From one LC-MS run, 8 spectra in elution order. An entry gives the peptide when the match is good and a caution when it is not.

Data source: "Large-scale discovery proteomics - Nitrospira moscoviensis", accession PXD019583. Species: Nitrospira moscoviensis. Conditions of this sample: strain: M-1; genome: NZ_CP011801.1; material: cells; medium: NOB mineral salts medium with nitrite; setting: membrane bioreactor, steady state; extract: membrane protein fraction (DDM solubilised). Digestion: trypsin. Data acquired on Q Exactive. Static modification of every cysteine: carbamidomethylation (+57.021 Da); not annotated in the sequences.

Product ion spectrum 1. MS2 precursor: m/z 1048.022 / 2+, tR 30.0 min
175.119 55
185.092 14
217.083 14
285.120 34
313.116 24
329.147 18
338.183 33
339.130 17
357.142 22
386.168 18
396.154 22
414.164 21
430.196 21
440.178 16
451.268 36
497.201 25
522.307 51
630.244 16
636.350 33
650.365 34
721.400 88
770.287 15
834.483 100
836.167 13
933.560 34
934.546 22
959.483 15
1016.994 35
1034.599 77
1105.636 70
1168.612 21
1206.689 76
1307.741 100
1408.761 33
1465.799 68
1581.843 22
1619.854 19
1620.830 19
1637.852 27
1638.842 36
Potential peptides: {"TSD(-h2o)TAGDGTTTATVLAQAIYR": 0.60, "T(-h2o)SDTAGDGTTTATVLAQAIYR": 0.10, "TSDT(-h2o)AGDGTTTATVLAQAIYR": 0.10, "TS(-h2o)DTAGDGTTTATVLAQAIYR": 0.05}
Positional isomers that this scan does not fully resolve.
From protein: Chaperonin GroEL (groEL, A0A0K2G9S5) | Protein positions: 80-100
Peak identities (top candidate): y1 at 175.119 | y2 at 338.183 | int. SD(-h2o)TA at 357.142 | b5-H2O at 440.178 | y3 at 451.268 | b6-H2O at 497.201 | y4 at 522.307 | b7 at 630.244 | y5 at 650.365 | y6 at 721.400 | b9-H2O at 770.287 | y7 at 834.483 | y8 at 933.560 | y9 at 1034.599 | y10 at 1105.636 | y11 at 1206.689 | y12 at 1307.741 | y13 at 1408.761 | y14 at 1465.799 | y16-H2O at 1619.854 | y16-NH3 at 1620.830 | y16 at 1637.852 | y16 isotope at 1638.842

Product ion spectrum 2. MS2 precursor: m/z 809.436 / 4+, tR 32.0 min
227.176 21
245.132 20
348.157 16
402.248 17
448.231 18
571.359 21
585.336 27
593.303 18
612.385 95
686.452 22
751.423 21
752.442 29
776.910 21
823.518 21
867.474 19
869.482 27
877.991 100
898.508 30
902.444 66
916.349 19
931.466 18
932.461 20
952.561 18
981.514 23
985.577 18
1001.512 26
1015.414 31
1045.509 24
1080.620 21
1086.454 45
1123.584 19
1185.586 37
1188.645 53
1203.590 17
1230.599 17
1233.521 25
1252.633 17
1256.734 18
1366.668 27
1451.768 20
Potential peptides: {"VRLTN(deam)GMEVTTYIPGVGHNLQEHSIVLVR via the M+1 peak": 0.90}
Mods: deamidation on N5 | Calculated monoisotopic mass: 3232.7027 Da | From protein: Small ribosomal subunit protein uS12 (rpsL, A0A0K2G9T8) | Protein positions: 55-83 | Residues the ladder does not order: V1-N5, G6-E8, T10-Y12, P14-V16, G17-L20, S24-R29
Peak identities: int. PGVGH at 448.231 | b5 at 585.336 | b11-H2O^2+ at 593.303 | y6 at 686.452 | y13^2+ at 751.423 | y7 at 823.518 | y16-NH3^2+ at 869.482 | y16^2+ at 877.991 | b8 at 902.444 | y8 at 952.561 | b9 at 1001.512 | y9 at 1080.620 | b12 at 1366.668

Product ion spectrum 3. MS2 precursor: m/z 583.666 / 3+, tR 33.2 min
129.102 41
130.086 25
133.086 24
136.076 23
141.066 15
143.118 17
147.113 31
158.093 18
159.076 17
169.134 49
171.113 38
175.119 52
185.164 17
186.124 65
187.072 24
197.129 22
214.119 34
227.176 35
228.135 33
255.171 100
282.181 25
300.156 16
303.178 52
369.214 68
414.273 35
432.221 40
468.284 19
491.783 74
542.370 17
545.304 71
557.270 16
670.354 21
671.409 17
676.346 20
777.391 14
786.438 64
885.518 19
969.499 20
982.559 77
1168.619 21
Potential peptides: {"(fo)-LINVLGEPVDEKGPIK": 0.85, "none of these": 0.15}
Mods: formylation on the N-terminus | Calculated monoisotopic mass: 1747.9720 Da | From protein: ATP synthase subunit beta (atpD, A0A0K2G7Z8) | Protein positions: 96-111 | Residues the ladder does not order: L1-I2, G6-E7, P8-V9, G13-I15
Peak identities: y1-H2O at 129.102 | y1-NH3 at 130.086 | int. LG-CO at 143.118 | y1 at 147.113 | int. GE-CO at 159.076 | int. PV-CO at 169.134 | int. LG at 171.113 | int. KG at 186.124 | int. GE at 187.072 | int. PV at 197.129 | int. NV at 214.119 | a2 at 227.176 | int. IN at 228.135 | b2 at 255.171 | int. LGE at 300.156 | b3 at 369.214 | y4 at 414.273 | b4 at 468.284 | y9^2+ at 491.783 | y5 at 542.370 | y6 at 671.409 | y7 at 786.438 | y9 at 982.559 | y11 at 1168.619

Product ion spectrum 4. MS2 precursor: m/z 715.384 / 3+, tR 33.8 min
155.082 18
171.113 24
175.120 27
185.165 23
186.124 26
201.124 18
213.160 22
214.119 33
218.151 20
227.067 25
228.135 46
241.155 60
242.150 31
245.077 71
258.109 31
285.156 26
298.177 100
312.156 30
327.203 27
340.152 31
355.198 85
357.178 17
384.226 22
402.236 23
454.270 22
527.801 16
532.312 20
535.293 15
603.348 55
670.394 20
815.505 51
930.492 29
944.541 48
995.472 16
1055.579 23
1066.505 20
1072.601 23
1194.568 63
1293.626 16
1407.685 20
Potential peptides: {"(fo)-IVGGVAVINVGAATETEMKEK": 0.90}
Mods: formylation on the N-terminus | Calculated monoisotopic mass: 2143.1195 Da | From protein: Chaperonin GroEL (groEL, A0A0K2G9S5) | Protein positions: 371-391 | Residues the ladder does not order: I1-V2, A6-I8, G11-A12, T14-E17, M18-K21
Peak identities: a2 at 213.160 | int. VGG at 214.119 | int. GVA at 228.135 | b2 at 241.155 | int. GGVA at 285.156 | b3 at 298.177 | a4 at 327.203 | b4 at 355.198 | int. INVG at 384.226 | b5 at 454.270 | y4 at 535.293 | y8 at 995.472 | y9 at 1066.505 | y11 at 1194.568 | y12 at 1293.626 | y13 at 1407.685

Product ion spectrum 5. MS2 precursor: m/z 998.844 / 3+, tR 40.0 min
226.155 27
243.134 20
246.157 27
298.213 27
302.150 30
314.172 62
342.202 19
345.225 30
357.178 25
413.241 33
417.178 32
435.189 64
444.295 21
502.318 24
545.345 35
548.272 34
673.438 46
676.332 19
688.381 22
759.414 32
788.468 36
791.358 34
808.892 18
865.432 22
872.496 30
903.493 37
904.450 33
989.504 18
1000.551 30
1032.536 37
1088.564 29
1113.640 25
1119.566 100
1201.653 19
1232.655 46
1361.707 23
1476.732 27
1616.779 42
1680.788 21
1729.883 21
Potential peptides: {"(fo)-YKDLQDIIAILGM(ox)DELSEDDKTVVAR": 0.90}
Mods: formylation on the N-terminus and oxidation on M13 | Calculated monoisotopic mass: 2993.4903 Da | From protein: ATP synthase subunit beta (atpD, A0A0K2G7Z8) | Protein positions: 384-409 | Residues the ladder does not order: Y1-D3, G12-M13, A25-R26
Peak identities: int. EL at 243.134 | y2 at 246.157 | int. IIA at 298.213 | b2-H2O at 302.150 | int. DII at 342.202 | y3 at 345.225 | int. DLQ at 357.178 | int. DIIA at 413.241 | b3-H2O at 417.178 | b3 at 435.189 | y4 at 444.295 | y5 at 545.345 | b4 at 548.272 | y6 at 673.438 | b5 at 676.332 | y7 at 788.468 | b6 at 791.358 | b14-NH3^2+ at 808.892 | y8 at 903.493 | b7 at 904.450 | y18^2+ at 989.504 | y9 at 1032.536 | b9 at 1088.564 | y10 at 1119.566 | b10 at 1201.653 | y11 at 1232.655 | y12 at 1361.707 | y13 at 1476.732 | b14-NH3 at 1616.779 | y15 at 1680.788

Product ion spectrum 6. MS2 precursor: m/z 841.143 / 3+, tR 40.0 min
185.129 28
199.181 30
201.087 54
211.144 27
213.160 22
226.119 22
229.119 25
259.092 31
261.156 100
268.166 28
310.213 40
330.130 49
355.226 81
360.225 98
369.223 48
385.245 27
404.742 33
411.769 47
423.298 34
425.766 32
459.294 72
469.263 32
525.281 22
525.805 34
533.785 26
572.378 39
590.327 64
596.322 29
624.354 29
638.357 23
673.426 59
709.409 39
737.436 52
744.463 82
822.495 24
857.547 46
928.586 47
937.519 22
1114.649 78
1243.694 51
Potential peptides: not identified

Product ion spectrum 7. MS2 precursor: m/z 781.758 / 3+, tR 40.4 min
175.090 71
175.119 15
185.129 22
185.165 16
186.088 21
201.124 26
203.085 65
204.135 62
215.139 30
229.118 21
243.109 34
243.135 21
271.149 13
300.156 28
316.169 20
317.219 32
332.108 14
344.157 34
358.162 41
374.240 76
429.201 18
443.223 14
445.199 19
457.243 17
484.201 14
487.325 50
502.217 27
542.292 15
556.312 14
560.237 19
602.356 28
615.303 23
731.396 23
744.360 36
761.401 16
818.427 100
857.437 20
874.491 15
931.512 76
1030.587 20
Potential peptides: no confident match

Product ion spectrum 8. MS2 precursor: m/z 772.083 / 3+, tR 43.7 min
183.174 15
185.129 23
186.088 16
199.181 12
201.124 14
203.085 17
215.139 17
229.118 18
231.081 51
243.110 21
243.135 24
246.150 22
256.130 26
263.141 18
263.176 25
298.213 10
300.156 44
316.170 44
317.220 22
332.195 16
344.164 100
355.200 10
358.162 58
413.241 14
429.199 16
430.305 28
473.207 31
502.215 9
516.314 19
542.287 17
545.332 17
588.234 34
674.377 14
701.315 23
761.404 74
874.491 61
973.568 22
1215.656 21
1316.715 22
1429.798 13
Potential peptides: {"(fo)-AMLEDIAILTGGQVISEDLGIK": 0.85, "none of these": 0.15}
Mods: formylation on the N-terminus | Calculated monoisotopic mass: 2313.2138 Da | From protein: Chaperonin GroEL (groEL, A0A0K2G9S5) | Protein positions: 286-307 | Residues the ladder does not order: A1-M2, A7-I8, G11-Q13, G20-K22
Peak identities: int. IA at 185.129 | int. GQ at 186.088 | int. IS at 201.124 | a2 at 203.085 | int. LT at 215.139 | int. DI at 229.118 | b2 at 231.081 | int. GGQ at 243.110 | int. LE at 243.135 | int. IAI at 298.213 | int. DIA at 300.156 | a3 at 316.170 | y3 at 317.220 | b3 at 344.164 | int. LED at 358.162 | int. DIAI at 413.241 | int. EDIA at 429.199 | y4 at 430.305 | b4 at 473.207 | y5 at 545.332 | b5 at 588.234 | y6 at 674.377 | b6 at 701.315 | y7 at 761.404 | y8 at 874.491 | y9 at 973.568 | y12 at 1215.656 | y13 at 1316.715 | y14 at 1429.798